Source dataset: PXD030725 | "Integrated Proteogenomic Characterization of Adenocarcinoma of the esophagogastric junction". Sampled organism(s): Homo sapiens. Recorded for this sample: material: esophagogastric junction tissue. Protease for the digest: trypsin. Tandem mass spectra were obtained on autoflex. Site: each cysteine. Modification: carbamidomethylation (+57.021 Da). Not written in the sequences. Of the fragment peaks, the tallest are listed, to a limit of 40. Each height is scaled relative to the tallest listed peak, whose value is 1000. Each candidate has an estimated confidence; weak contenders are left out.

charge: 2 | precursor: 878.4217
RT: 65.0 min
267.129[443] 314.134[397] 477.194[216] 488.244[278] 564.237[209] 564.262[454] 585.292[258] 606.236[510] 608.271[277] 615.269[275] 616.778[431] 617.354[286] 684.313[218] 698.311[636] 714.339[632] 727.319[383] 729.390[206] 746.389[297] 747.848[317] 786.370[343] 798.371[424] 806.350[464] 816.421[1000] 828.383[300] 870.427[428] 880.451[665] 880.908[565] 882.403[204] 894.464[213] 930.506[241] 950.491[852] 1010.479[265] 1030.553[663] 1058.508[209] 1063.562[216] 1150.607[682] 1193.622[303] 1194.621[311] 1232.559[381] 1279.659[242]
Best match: SPEYESLGFELTVER [high]
Modifications: none
Calculated mass: 1754.8363 Da
Error: -4.2 ppm
Intensity explained: 30%
Source protein: Cytosolic purine 5'-nucleotidase (NT5C2, P49902)
Residues: 62-76
Protein's organism: Homo sapiens
Neutral mass: 1754.829 Da
Assigned peaks: y(5) 617.354, y(6) 746.389, y(8) 950.491, y(9) 1063.562, y(10) 1150.607, y(11) 1279.659, y(13)(2+) 786.370, b(3) 314.134, b(4) 477.194, b(5) 606.236, b(7) 806.350, y(6)-NH3 729.390